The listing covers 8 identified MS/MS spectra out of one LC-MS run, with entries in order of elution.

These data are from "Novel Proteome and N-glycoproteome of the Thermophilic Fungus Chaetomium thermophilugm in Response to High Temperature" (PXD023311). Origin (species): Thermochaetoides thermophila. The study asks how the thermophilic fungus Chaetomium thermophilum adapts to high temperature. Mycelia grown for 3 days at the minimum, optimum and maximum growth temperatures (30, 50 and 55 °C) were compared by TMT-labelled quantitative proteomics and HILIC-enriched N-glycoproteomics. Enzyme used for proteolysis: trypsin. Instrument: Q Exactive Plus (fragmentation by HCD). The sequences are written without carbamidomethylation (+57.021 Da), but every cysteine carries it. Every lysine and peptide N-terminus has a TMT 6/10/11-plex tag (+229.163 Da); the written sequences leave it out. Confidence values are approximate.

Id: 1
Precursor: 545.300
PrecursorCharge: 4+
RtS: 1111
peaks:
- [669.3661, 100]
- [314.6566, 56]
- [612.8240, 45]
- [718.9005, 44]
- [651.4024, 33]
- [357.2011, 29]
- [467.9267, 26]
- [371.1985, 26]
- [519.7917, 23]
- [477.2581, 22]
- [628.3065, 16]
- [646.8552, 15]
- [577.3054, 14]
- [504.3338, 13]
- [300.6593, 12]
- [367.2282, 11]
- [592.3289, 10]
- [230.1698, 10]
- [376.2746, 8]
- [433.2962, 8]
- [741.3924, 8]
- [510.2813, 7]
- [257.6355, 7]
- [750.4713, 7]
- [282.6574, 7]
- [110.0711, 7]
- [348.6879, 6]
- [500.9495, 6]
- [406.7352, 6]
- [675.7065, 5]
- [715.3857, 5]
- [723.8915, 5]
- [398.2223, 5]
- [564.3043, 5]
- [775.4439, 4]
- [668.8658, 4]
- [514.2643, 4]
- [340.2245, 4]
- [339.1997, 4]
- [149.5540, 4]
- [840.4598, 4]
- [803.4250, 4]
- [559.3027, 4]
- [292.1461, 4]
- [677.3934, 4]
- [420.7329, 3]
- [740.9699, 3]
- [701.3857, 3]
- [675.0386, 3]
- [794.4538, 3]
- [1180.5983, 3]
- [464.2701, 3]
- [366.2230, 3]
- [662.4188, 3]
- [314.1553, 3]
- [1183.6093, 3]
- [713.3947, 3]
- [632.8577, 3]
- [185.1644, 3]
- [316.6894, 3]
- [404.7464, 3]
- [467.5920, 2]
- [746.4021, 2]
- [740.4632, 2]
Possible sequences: {"HM(+15.99)NLVLADTEEFRK with an M+1 precursor": 0.99}
PTMs: oxidation on M2
Molecular formula: C90[13C]8H159N23[15N]2O28S
Backbone bonds with an ion: 11 of 13
Species: Chaetomium thermophilum
Identified fragments: y9++ at 669.3661 | b3++ at 314.6566 | y8++ at 612.8240 | y10++ at 718.9005 | b4++ at 371.1985 | y6++ at 519.7917 | b3+ at 628.3065 | y7++ at 577.3054 | b1+ at 367.2282 | cleaved tag at 230.1698 | y1+ at 376.2746 | b4+ at 741.3924 | b2++ at 257.6355 | imm(H) at 110.0711 | b3-CH4SO+ at 564.3043 | y11++ at 775.4439 | b2+ at 514.2643 | y3++ at 340.2245 | b5+ at 840.4598 | b4-CH4SO+ at 677.3934 | b5++ at 420.7329 | y3-NH3+ at 662.4188 | a4+ at 713.3947 | y4++ at 404.7464

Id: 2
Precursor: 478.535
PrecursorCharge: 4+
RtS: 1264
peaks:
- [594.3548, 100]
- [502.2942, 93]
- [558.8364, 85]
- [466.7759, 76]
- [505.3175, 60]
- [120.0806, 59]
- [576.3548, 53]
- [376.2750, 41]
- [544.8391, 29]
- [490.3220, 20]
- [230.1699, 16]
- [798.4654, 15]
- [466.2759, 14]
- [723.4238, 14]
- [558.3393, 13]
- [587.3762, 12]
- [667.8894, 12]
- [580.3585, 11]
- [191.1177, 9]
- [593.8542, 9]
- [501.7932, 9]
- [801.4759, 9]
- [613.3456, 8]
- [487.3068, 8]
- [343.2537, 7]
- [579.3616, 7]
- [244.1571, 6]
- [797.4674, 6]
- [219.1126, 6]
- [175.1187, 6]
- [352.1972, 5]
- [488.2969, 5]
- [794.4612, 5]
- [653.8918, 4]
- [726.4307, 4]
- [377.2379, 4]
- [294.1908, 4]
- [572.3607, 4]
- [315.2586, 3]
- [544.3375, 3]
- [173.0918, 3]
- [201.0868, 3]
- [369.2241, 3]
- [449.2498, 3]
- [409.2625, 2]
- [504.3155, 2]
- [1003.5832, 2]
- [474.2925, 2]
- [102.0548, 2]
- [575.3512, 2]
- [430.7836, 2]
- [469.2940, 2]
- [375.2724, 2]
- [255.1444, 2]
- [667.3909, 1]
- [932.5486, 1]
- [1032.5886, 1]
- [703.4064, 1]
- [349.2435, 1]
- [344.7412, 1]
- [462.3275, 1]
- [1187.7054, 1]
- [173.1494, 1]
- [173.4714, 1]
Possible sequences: {"TKEDAIAFAEK with an M+1 precursor": 0.99}
PTMs: only the fixed ones
Molecular formula: C78[13C]12H147N16[15N]3O25
Backbone bonds with an ion: 9 of 10
Species: Chaetomium thermophilum
Identified fragments: b7++ at 594.3548 | b5++ at 502.2942 | b6++ at 558.8364 | b4++ at 466.7759 | y2+ at 505.3175 | imm(F) at 120.0806 | y3+ at 576.3548 | y1+ at 376.2750 | cleaved tag at 230.1699 | y4+ at 723.4238 | y3-H2O+ at 558.3393 | b8++ at 667.8894 | internal AF-CO at 191.1177 | y2-H2O+ at 487.3068 | y2-H2O++ at 244.1571 | internal AF at 219.1126 | y5+ at 794.4612 | internal AE-CO at 173.0918 | internal AE at 201.0868 | b3++ at 409.2625 | b5+ at 1003.5832 | imm(E) at 102.0548 | b4+ at 932.5486 | b9++ at 703.4064 | b2++ at 344.7412 | b7+ at 1187.7054

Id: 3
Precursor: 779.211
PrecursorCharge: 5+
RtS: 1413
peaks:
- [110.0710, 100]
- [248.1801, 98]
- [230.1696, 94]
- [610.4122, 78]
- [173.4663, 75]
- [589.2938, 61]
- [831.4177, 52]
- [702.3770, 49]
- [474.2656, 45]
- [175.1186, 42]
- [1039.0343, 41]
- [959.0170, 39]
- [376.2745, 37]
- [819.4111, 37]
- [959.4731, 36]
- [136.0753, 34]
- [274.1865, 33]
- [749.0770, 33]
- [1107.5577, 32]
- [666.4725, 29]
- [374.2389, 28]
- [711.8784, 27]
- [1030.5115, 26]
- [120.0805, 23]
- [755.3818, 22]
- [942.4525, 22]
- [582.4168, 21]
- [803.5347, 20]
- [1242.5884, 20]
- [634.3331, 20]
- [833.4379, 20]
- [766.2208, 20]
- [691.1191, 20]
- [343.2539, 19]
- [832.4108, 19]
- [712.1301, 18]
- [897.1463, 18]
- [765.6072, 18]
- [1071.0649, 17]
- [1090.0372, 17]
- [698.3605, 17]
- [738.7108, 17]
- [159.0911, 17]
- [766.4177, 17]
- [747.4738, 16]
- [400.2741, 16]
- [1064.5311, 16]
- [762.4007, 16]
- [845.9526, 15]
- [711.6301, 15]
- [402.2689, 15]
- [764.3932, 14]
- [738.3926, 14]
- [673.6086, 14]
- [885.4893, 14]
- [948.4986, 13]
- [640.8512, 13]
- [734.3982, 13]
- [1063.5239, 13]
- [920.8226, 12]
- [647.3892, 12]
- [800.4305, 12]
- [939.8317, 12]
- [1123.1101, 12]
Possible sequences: {"LGPLHYNQDQNQLHKPFAEATAQEIDAEVR with an M+1 precursor": 0.99}
PTMs: only the fixed ones
Molecular formula: C166[13C]8H270N46[15N]2O53
Backbone bonds with an ion: 20 of 29
Species: Chaetomium thermophilum
Identified fragments: imm(H) at 110.0710 | cleaved tag at 230.1696 | b4+ at 610.4122 | y5+ at 589.2938 | y7+ at 831.4177 | y6+ at 702.3770 | y4+ at 474.2656 | y1+ at 175.1186 | b12++ at 819.4111 | y8+ at 959.4731 | imm(Y) at 136.0753 | y2+ at 274.1865 | b15+++ at 749.0770 | b5++ at 374.2389 | y9+ at 1030.5115 | imm(F) at 120.0805 | b11++ at 755.3818 | y8-NH3+ at 942.4525 | a4+ at 582.4168 | b9++ at 634.3331 | b1+ at 343.2539 | b19+++ at 897.1463 | y17++ at 1071.0649 | b10++ at 698.3605 | b5+ at 747.4738 | b2+ at 400.2741 | b20+++ at 920.8226 | b15++ at 1123.1101

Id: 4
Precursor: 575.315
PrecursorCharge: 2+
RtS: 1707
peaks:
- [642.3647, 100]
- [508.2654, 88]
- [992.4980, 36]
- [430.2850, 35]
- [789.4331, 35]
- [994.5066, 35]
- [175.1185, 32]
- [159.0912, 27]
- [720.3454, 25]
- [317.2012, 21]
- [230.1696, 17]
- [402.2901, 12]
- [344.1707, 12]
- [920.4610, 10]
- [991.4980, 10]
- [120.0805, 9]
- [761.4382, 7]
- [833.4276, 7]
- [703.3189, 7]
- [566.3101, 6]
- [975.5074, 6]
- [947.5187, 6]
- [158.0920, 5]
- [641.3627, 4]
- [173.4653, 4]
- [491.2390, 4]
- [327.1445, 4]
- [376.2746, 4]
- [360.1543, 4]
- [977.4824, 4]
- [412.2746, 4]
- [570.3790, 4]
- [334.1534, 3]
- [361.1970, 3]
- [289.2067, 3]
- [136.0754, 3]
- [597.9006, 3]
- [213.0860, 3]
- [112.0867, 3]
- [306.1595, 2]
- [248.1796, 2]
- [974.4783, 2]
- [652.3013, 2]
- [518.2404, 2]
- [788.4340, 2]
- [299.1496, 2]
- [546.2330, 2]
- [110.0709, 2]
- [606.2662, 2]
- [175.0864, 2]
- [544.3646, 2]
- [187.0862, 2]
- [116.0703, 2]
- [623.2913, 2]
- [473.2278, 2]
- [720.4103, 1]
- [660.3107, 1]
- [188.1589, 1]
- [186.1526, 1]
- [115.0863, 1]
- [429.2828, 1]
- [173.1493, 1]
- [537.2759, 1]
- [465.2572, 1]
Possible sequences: {"SIPDFWR": 0.99}
PTMs: only the fixed ones
Molecular formula: C52[13C]4H81N12[15N]O13
Backbone bonds with an ion: 6 of 6
Species: Chaetomium thermophilum
Identified fragments: b4+ at 642.3647 | y3+ at 508.2654 | b2+ at 430.2850 | b5+ at 789.4331 | y1+ at 175.1185 | imm(W) at 159.0912 | y5+ at 720.3454 | b1+ at 317.2012 | cleaved tag at 230.1696 | a2+ at 402.2901 | y2-NH3+ at 344.1707 | imm(F) at 120.0805 | a5+ at 761.4382 | y6+ at 833.4276 | y5-NH3+ at 703.3189 | precursor-H2O++ at 566.3101 | b6+ at 975.5074 | a6+ at 947.5187 | y1-NH3+ at 158.0920 | y3-NH3+ at 491.2390 | internal PDF at 360.1543 | b2-H2O+ at 412.2746 | internal FW at 334.1534 | y2+ at 361.1970 | a1+ at 289.2067 | internal PD at 213.0860 | imm(R-NH3) at 112.0867 | internal FW-CO at 306.1595 | internal PDFW at 546.2330 | y4-NH3+ at 606.2662 | y4+ at 623.2913

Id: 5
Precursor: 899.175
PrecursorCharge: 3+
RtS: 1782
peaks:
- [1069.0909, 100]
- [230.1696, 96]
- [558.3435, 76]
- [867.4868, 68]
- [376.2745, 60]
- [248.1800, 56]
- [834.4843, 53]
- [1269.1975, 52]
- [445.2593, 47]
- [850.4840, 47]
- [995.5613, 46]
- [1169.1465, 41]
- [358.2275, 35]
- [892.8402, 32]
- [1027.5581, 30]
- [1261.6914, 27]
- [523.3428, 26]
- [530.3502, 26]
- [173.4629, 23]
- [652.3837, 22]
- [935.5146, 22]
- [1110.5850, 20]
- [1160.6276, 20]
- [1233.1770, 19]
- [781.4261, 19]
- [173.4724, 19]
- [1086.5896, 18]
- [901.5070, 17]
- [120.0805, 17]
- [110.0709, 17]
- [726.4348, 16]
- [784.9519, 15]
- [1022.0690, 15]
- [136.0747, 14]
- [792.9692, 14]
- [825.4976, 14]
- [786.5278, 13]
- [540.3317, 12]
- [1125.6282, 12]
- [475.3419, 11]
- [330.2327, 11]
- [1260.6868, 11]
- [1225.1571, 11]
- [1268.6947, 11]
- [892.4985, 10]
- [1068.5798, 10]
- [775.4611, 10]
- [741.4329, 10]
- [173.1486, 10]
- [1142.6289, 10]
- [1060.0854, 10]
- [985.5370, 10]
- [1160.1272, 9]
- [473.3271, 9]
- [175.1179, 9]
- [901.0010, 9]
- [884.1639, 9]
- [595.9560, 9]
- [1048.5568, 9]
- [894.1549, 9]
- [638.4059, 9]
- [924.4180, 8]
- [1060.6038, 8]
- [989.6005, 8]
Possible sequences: {"QSLPAVSDVTKDTLEEFK with an M+1 precursor": 0.99}
PTMs: only the fixed ones
Molecular formula: C112[13C]12H203N24[15N]3O38
Backbone bonds with an ion: 14 of 17
Species: Chaetomium thermophilum
Identified fragments: y15++ at 1069.0909 | cleaved tag at 230.1696 | b3+ at 558.3435 | y1+ at 376.2745 | y10++ at 834.4843 | b2+ at 445.2593 | b12++ at 850.4840 | y6+ at 995.5613 | y17++ at 1169.1465 | b1+ at 358.2275 | precursor-H2O+++ at 892.8402 | b8+ at 1027.5581 | y2+ at 523.3428 | a3+ at 530.3502 | y3+ at 652.3837 | y12++ at 935.5146 | y7+ at 1110.5850 | y17-NH3++ at 1160.6276 | y4+ at 781.4261 | b16++ at 1086.5896 | b13++ M+1 at 901.5070 | imm(F) at 120.0805 | b5+ at 726.4348 | y9++ at 784.9519 | b15++ at 1022.0690 | b11++ at 792.9692 | b6+ at 825.4976 | b3-H2O+ at 540.3317 | y16++ at 1125.6282 | a1+ at 330.2327 | b13-NH3++ at 892.4985 | y15-H2O++ at 1060.0854 | b17++ at 1160.1272 | b13++ at 901.0010

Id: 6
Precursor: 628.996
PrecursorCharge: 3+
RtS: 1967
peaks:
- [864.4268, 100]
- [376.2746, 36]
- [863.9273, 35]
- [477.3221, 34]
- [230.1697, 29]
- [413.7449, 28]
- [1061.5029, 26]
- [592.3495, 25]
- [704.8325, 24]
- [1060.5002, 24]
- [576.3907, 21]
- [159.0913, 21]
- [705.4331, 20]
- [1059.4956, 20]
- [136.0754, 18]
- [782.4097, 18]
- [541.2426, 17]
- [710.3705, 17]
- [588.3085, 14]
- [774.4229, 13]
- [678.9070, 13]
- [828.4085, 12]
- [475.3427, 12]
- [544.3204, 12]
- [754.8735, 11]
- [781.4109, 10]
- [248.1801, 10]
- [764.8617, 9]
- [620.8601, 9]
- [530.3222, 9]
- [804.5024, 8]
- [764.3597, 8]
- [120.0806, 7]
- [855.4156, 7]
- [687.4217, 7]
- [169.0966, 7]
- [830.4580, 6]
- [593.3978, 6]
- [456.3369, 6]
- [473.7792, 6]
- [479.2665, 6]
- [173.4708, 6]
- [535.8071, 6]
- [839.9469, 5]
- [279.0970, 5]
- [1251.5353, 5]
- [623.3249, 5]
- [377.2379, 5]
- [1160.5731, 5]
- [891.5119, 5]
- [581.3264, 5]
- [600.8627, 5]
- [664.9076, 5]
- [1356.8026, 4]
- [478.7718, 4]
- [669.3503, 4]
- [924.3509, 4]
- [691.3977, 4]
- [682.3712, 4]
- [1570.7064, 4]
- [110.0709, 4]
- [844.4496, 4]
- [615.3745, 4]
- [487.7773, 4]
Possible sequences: {"FGFEAYDVLDTK with a sodium ion in place of a proton (+21.982 Da); the site is not settled": 0.90}
Species: Chaetomium thermophilum
Identified fragments: y1+ at 376.2746 | y2+ at 477.3221 | cleaved tag at 230.1697 | y3+ at 592.3495 | y4+ at 705.4331 | imm(Y) at 136.0754 | b4+ at 710.3705 | y8++ at 588.3085 | y11++ at 754.8735 | b5+ at 781.4109 | y5+ at 804.5024 | imm(F) at 120.0806 | y4-H2O+ at 687.4217 | precursor-NH3+++ at 623.3249 | b1+ at 377.2379 | b3+ at 581.3264 | a4+ at 682.3712

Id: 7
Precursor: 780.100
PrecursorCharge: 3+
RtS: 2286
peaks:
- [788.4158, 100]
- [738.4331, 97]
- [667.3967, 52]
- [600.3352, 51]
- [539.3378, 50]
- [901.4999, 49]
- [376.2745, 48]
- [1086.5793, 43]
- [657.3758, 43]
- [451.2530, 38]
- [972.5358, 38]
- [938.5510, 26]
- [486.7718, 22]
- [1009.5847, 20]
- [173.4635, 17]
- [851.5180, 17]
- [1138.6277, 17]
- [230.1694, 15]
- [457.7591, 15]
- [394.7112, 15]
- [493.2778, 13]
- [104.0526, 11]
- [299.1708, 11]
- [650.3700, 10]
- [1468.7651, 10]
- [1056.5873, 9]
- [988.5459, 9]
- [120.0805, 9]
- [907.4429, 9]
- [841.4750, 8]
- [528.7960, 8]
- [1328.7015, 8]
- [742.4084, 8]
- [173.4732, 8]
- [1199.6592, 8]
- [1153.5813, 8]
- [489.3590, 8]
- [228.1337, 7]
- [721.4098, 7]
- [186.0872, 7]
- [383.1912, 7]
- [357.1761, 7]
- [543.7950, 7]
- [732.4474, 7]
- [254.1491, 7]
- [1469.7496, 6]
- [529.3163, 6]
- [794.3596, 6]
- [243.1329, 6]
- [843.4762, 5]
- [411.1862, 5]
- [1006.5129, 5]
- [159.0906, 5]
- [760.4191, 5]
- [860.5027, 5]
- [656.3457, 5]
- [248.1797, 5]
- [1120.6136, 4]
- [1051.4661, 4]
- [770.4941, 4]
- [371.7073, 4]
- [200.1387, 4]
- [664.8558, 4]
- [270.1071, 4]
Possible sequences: {"AVEQMIANLEASIAQYK with an M+1 precursor": 0.99}
PTMs: only the fixed ones
Molecular formula: C98[13C]8H175N23[15N]2O31S
Backbone bonds with an ion: 14 of 16
Species: Chaetomium thermophilum
Identified fragments: b5+ at 788.4158 | y4+ at 738.4331 | y3+ at 667.3967 | y2+ at 539.3378 | b6+ at 901.4999 | y1+ at 376.2745 | b8+ at 1086.5793 | b4+ at 657.3758 | b7+ at 972.5358 | y6+ at 938.5510 | y7+ at 1009.5847 | y5+ at 851.5180 | y8+ at 1138.6277 | cleaved tag at 230.1694 | imm(M) at 104.0526 | internal IAN at 299.1708 | y3-NH3+ at 650.3700 | b12-H2O+ at 1468.7651 | b10+ at 1328.7015 | b9+ at 1199.6592 | internal NL at 228.1337 | y4-NH3+ at 721.4098 | internal AN at 186.0872 | internal VEQ at 357.1761 | b12-NH3+ at 1469.7496 | b3+ at 529.3163 | internal LE at 243.1329 | a5+ at 760.4191 | y8-H2O+ at 1120.6136 | internal NL-CO at 200.1387

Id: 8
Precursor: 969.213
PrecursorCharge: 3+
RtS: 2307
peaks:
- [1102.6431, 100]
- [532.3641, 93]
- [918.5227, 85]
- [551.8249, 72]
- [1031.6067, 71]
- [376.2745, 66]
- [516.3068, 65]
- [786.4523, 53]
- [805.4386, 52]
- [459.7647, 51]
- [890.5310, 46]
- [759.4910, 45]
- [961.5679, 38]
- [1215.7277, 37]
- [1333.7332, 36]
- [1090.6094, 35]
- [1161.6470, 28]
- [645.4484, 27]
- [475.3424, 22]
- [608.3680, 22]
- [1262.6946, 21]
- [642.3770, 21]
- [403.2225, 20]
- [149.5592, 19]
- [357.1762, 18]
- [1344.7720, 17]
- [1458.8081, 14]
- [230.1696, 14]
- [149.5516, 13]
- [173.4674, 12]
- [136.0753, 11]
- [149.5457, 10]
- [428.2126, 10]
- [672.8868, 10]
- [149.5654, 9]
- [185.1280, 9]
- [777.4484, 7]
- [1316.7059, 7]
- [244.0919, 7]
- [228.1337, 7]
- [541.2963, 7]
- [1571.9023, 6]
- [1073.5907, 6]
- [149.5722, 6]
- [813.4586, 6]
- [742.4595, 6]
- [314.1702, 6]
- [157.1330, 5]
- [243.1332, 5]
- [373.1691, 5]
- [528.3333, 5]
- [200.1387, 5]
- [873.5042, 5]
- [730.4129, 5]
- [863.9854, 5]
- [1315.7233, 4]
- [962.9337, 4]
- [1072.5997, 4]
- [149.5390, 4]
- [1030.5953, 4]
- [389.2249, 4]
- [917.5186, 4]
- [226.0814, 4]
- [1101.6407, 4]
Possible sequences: {"LANNYLLAIENIATAEAMNLGVK with an M+1 precursor": 0.99}
PTMs: only the fixed ones
Molecular formula: C124[13C]8H220N30[15N]2O38S
Backbone bonds with an ion: 20 of 22
Species: Chaetomium thermophilum
Identified fragments: b8+ at 1102.6431 | y3+ at 532.3641 | b6+ at 918.5227 | b7+ at 1031.6067 | y1+ at 376.2745 | b5+ at 805.4386 | y6+ at 890.5310 | y5+ at 759.4910 | y7+ at 961.5679 | b9+ at 1215.7277 | y11+ at 1333.7332 | y8+ at 1090.6094 | y9+ at 1161.6470 | y4+ at 645.4484 | y2+ at 475.3424 | y10+ at 1262.6946 | b4+ at 642.3770 | internal IEN at 357.1762 | b10+ at 1344.7720 | b11+ at 1458.8081 | cleaved tag at 230.1696 | imm(Y) at 136.0753 | internal AIEN at 428.2126 | internal LA at 185.1280 | a5+ at 777.4484 | y11-NH3+ at 1316.7059 | internal EN at 244.0919 | internal NI at 228.1337 | b12+ at 1571.9023 | y8-NH3+ at 1073.5907 | y5-NH3+ at 742.4595 | internal AIE at 314.1702 | internal LA-CO at 157.1330 | internal IE at 243.1332 | internal ATAE at 373.1691 | b3+ at 528.3333 | internal NI-CO at 200.1387 | y6-NH3+ at 873.5042 | y11-H2O+ at 1315.7233 | y8-H2O+ at 1072.5997 | internal EN-H2O at 226.0814